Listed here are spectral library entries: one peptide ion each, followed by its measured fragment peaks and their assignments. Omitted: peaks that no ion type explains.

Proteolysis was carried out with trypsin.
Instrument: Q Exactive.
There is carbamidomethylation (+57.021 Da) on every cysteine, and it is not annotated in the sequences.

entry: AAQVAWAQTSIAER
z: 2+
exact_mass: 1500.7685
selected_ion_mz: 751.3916
mz_array: [143.082,171.114,175.120,200.104,271.141,299.173,342.216,353.183,370.211,375.200,413.254,441.247,488.281,575.318,627.325,676.364,804.423,875.461,1061.543,1132.582,1231.650]
intensity_array: [214,45,194,135,640,58,61,68,265,127,59,199,42,130,134,191,352,751,999,886,243]
label: ["b(2)","internal VA","y(1)","internal AQ","b(3)","internal AQV","a(4)","b(4)-NH3","b(4)","y(3)","a(5)","b(5)","y(4)","y(5)","b(6)","y(6)","y(7)","y(8)","y(9)","y(10)","y(11)"]
P(correct): 0.99

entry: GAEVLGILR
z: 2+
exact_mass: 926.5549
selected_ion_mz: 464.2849
mz_array: [72.082,84.045,86.097,101.072,102.056,129.067,171.114,175.120,201.088,201.124,229.119,258.110,271.177,286.201,288.204,329.183,357.178,401.291,455.280,458.311,571.396,670.465,799.507]
intensity_array: [222,55,649,473,400,863,50,243,47,153,91,670,82,62,125,109,149,72,46,999,975,405,125]
label: ["V immonium","E-H2O immonium","L/I immonium","a(2)","E immonium","b(2)","internal LG","y(1)","internal AE","internal EV-CO","internal EV","b(3)","y(2)-NH3","y(5)++","y(2)","a(4)","b(4)","y(3)","precursor-H2O++","y(4)","y(5)","y(6)","y(7)"]
P(correct): 0.99

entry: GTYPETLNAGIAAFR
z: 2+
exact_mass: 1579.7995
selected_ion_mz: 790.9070
mz_array: [120.081,131.081,136.076,141.067,159.077,175.120,199.108,227.103,233.129,261.126,304.131,310.140,322.144,322.189,328.152,390.168,393.226,441.235,464.264,491.217,530.230,555.279,577.349,621.340,621.837,626.316,630.343,634.370,702.875,705.407,711.876,712.378,744.358,802.422,819.450,932.535,1016.564,1033.583,1144.613,1162.627,1241.673,1242.664,1259.680,1422.752,1423.746]
intensity_array: [16,21,999,27,28,82,175,323,25,28,184,93,15,62,219,26,75,47,177,20,17,35,41,161,164,41,469,372,21,257,91,94,20,27,546,291,27,477,27,216,26,34,640,14,16]
label: ["F immonium","a(2)","Y immonium","b(2)-H2O","b(2)","y(1)","internal PE-CO","internal PE","internal YP-CO","internal YP","b(3)-H2O","internal PET-H2O","b(3)","y(2)","internal PET","internal YPE","y(3)","internal PETL","y(4)","internal TYPE","b(5)-H2O","internal PETLN","y(5)","y(12)-H2O++","y(12)-H2O++ isotope","internal PETLNA","y(12)++","y(6)","y(13)-H2O++","y(7)","y(13)++","y(13)++ isotope","b(7)-H2O","y(8)-NH3","y(8)","y(9)","y(10)-NH3","y(10)","y(11)-H2O","y(11)","y(12)-H2O","y(12)-NH3","y(12)","y(13)","y(13) isotope"]
P(correct): 0.99

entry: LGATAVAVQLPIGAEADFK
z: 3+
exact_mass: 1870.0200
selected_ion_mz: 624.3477
mz_array: [129.066,129.102,143.118,147.113,171.113,183.150,211.145,228.135,242.151,268.167,294.182,299.173,325.190,396.226,412.259,414.238,474.248,480.249,495.298,513.306,566.335,584.343,609.292,665.402,680.327,683.413,737.351,793.463,811.473,850.436,924.552,947.489,1060.571]
intensity_array: [31,84,61,34,139,301,134,81,71,57,215,92,35,60,56,81,263,100,86,120,131,261,126,68,60,108,545,80,154,187,31,999,122]
label: ["internal GA","y(1)-H2O","a(2)","y(1)","b(2)","internal LP-CO","internal LP","internal VQ","b(3)","internal PIG","y(2)","internal AVQ","b(4)-H2O","b(5)-H2O","internal AVQL","b(5)","y(9)++","y(4)","b(6)-H2O","b(6)","b(7)-H2O","b(7)","y(5)","b(8)-H2O","y(6)","b(8)","y(7)","b(9)-H2O","b(9)","y(8)","b(10)","y(9)","y(10)"]
P(correct): 0.99